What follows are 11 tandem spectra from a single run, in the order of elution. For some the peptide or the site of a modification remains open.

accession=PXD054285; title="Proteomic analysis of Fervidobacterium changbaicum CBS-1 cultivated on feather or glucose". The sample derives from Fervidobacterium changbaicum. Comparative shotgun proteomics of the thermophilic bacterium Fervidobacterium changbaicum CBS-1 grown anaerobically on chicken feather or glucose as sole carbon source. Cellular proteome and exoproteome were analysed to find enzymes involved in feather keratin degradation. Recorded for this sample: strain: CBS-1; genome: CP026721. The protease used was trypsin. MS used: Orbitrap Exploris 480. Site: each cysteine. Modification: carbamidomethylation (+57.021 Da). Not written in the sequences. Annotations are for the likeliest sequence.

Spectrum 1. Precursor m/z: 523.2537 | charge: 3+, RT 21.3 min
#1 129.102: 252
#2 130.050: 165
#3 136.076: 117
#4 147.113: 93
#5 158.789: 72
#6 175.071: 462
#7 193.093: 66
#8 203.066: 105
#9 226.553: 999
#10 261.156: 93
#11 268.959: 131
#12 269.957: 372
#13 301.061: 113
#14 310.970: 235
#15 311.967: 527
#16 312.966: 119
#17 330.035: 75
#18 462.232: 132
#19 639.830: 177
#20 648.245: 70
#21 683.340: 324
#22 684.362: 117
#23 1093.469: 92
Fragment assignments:
mz,ion
147.113,y1+
261.156,y2+
462.232,y4+
639.830,y12++
683.340,y13++
203.066,b2+
129.102,y1-H2O+
175.071,a2+
136.076,imm(Y)
Top hit: DSSGNLRGVGYSNNK [90%]
Chemical formula: C63H102N22O25; Precursor error: +0.4 ppm; Share of listed intensity explained: 36%; Precursor neutral mass: 1566.739 Da

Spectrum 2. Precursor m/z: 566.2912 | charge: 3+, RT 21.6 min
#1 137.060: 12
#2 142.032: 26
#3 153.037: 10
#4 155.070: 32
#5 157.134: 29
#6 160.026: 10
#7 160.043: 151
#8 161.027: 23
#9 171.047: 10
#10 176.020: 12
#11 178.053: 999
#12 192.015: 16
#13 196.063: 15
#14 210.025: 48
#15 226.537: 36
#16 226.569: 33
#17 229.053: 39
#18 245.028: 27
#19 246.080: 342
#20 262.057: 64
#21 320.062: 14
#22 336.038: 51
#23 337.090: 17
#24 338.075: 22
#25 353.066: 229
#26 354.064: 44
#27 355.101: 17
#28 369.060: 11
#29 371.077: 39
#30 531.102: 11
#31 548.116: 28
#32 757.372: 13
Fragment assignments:
mz,ion
157.134,a2+
Top hit: ALEEVGIHKNHMYR [60%]; or none of these [40%]
Precursor neutral mass: 1695.852 Da

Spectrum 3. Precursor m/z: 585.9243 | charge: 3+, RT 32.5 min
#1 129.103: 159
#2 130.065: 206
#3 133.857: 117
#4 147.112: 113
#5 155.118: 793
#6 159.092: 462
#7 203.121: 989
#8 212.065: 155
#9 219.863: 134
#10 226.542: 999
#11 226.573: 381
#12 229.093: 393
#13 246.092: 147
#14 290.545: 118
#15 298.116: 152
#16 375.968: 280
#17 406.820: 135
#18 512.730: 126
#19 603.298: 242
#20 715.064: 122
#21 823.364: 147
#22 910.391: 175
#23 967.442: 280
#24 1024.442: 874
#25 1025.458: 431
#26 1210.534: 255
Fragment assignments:
mz,ion
147.112,y1+
603.298,y5+
823.364,y7+
910.391,y8+
967.442,y9+
1024.442,y10+
512.730,y10++
1210.534,y11+
129.103,y1-H2O+
203.121,a2+
229.093,NN internal
246.092,MN internal
159.092,imm(W)
Top hit: VMNNSWGGSGYSHTMK [90%]
Chemical formula: C74H110N22O24S2; Precursor error: +0.3 ppm; Share of listed intensity explained: 52%; Precursor neutral mass: 1754.751 Da

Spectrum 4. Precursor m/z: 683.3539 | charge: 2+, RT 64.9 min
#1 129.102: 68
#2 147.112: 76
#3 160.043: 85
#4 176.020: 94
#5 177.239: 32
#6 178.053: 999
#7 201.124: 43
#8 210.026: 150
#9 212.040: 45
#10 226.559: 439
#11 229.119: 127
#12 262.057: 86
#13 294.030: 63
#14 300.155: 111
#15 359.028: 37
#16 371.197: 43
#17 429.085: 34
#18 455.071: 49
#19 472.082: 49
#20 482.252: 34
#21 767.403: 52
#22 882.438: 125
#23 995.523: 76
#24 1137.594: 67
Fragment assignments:
mz,ion
767.403,y7+
882.438,y8+
995.523,y9+
1137.594,y11+
229.119,b2+
300.155,b3+
371.197,b4+
201.124,a2+
Top hit: VEAAIDFVTSTGR [90%]
Chemical formula: C59H96N16O21; Precursor error: -0.3 ppm; Share of listed intensity explained: 22%; Precursor neutral mass: 1364.693 Da

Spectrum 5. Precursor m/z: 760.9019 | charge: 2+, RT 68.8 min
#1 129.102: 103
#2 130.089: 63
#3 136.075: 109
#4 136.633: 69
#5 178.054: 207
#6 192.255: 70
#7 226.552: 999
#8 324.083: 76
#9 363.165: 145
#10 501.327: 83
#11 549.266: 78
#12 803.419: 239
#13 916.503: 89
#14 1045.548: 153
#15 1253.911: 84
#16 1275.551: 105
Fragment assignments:
mz,ion
803.419,y8+
916.503,y9+
1045.548,y10+
363.165,b3+
129.102,y1-H2O+
136.075,imm(Y)
Top hit: YAQIEIGLDGNLSK [90%]
Chemical formula: C67H109N17O23; Precursor error: +0.7 ppm; Share of listed intensity explained: 31%; Precursor neutral mass: 1519.789 Da

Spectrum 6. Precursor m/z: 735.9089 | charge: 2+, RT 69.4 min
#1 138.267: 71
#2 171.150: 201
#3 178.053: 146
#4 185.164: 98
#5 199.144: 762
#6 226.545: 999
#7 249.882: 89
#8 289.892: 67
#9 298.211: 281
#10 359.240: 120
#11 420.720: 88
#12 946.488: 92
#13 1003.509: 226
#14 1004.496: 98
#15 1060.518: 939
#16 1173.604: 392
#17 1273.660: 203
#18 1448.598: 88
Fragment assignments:
mz,ion
359.240,y3+
1003.509,y10+
1060.518,y11+
1173.604,y12+
199.144,b2+
298.211,b3+
171.150,a2+
Top hit: VVVIGGGNVAMDIAR [90%]
Chemical formula: C63H111N19O19S; Precursor error: +0.6 ppm; Share of listed intensity explained: 59%; Precursor neutral mass: 1469.803 Da

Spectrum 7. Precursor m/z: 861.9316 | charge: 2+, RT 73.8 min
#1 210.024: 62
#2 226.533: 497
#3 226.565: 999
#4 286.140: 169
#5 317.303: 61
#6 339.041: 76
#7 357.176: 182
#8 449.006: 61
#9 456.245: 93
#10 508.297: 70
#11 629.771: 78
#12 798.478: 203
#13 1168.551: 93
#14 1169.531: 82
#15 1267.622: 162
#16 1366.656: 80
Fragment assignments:
mz,ion
1168.551,y11+
1267.622,y12+
286.140,b3+
357.176,b4+
456.245,b5+
Top hit: DGIAVVNEDYASLAASK [90%]
Chemical formula: C74H119N19O28; Precursor error: +0.8 ppm; Share of listed intensity explained: 24%; Precursor neutral mass: 1721.849 Da

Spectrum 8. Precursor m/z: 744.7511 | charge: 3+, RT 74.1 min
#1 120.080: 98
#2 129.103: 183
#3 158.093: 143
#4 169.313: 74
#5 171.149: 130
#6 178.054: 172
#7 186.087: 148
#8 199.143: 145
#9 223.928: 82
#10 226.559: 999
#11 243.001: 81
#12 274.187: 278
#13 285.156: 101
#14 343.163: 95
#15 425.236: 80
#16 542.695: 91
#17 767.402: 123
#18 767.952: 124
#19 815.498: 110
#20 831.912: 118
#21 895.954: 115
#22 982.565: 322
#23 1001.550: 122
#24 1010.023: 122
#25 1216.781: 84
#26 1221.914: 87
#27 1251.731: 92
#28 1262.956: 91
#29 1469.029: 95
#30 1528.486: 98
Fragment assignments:
mz,ion
274.187,y2+
982.565,y9+
1251.731,y12+
767.952,y15++
186.087,b2+
285.156,b3+
158.093,a2+
343.163,DLN internal
Top hit: NAVDLNAPSVIGVPASKLPDVR [90%]
Chemical formula: C98H166N28O31; Precursor error: +1.8 ppm; Share of listed intensity explained: 28%; Precursor neutral mass: 2231.231 Da

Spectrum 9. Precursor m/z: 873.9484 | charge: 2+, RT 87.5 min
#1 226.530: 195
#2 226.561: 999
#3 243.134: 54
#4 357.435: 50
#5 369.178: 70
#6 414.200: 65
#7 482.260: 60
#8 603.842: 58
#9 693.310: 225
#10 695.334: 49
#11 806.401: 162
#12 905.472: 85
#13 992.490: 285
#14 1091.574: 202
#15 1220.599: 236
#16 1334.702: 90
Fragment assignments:
mz,ion
693.310,y6+
806.401,y7+
905.472,y8+
992.490,y9+
1091.574,y10+
1220.599,y11+
414.200,b4+
243.134,EL internal
Top hit: LGNELEVSVIGLGCMR [90%]
Chemical formula: C73H127N21O24S2; Precursor error: +1.0 ppm; Share of listed intensity explained: 46%; Precursor neutral mass: 1745.882 Da

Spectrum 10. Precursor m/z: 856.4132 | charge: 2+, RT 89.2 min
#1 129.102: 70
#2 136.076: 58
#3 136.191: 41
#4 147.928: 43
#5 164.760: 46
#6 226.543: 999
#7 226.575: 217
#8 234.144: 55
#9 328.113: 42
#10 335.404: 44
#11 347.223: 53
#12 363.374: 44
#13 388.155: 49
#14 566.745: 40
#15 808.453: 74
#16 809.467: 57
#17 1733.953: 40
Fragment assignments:
mz,ion
234.144,y2+
347.223,y3+
808.453,y8+
388.155,b3+
129.102,y1-H2O+
Top hit: [-17.0265]-QFEESNSVGSGFIISK [90%]
Chemical formula: C76H114N18O27; Precursor error: +1.0 ppm; Share of listed intensity explained: 15%; Precursor neutral mass: 1710.812 Da

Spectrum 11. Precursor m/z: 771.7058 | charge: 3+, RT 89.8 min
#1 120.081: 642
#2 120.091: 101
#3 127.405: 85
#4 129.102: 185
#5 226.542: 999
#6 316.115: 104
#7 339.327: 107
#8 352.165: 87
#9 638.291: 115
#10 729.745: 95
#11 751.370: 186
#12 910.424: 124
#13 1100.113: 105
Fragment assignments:
mz,ion
910.424,y7+
352.165,b3+
638.291,b6+
751.370,b7+
129.102,y1-H2O+
120.081,imm(F)
Top hit: DHVQTGIFATFSVDEYIENK [60%]; or none of these [40%]
Precursor neutral mass: 2312.096 Da